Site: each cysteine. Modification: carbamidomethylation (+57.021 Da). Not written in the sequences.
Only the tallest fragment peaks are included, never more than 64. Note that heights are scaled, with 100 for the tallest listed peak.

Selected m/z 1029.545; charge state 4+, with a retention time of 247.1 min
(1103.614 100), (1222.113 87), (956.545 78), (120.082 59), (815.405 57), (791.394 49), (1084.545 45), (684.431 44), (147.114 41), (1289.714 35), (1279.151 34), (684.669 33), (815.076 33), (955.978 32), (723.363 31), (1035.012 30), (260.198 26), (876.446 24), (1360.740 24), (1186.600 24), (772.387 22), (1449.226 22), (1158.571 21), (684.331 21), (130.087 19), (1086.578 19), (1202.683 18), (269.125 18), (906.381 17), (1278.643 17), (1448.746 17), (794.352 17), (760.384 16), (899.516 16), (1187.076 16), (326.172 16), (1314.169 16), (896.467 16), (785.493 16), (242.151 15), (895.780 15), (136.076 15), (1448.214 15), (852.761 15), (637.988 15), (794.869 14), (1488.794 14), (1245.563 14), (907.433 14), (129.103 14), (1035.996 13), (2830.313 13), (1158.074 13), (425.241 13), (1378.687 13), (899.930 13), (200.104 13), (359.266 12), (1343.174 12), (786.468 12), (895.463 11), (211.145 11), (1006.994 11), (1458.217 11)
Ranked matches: {"NWYRGDNPNKPMNPLITGVFGAIAGAASVFGNTPLDVIK": "99%"}
Mods: none; Formula: C187H288N50O53S; Calculated mass: 4114.1099 Da; Matched intensity: 79%; Bond coverage: 22 of 38; Source protein: Tricarboxylate transport protein, mitochondrial (SLC25A1, P53007); Position in protein: 207-245; Protein's organism: Homo sapiens; Stretches of unproven order: N1-N7, P8-K10, P11-N13, P14-I16, T17-G18, N32-T33, P34-D36
Ions assigned: 120.082 immonium F; 129.103 y1-H2O; 130.087 y1-NH3; 136.076 immonium Y; 147.114 y1; 200.104 AGA internal; 211.145 PL internal; 242.151 GAI internal; 260.198 y2; 326.172 PLD internal; 359.266 y3; 425.241 PLDV internal; 684.431 y6; 723.363 b19^3; 772.387 b20^3; 791.394 b21^3; 794.352 b13^2; 815.076 b22^3; 815.405 b22^3 13C; 852.761 b23^3; 876.446 b24^3; 895.463 b25^3; 899.516 y8; 906.381 b7; 955.978 b16^2; 956.545 y9; 1035.012 b18^2; 1084.545 b19^2; 1086.578 y10-NH3; 1103.614 y10; 1158.074 b20^2; 1158.571 b20^2 13C; 1186.600 b21^2; 1202.683 y11; 1222.113 b22^2; 1245.563 b10; 1278.643 b23^2; 1279.151 b23^2 13C; 1289.714 y12; 1314.169 b24^2; 1360.740 y13; 1448.214 b28-H2O^2; 1488.794 y15

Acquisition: Sample source (organism): Homo sapiens. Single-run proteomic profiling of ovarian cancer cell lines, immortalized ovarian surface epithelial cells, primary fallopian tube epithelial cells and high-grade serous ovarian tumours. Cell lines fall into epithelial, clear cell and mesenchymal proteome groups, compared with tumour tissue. Sample details: material: cell line; clinical group: cervical cancer; strain: ME180C13. Enzyme: trypsin. Which fragmentation method? HCD.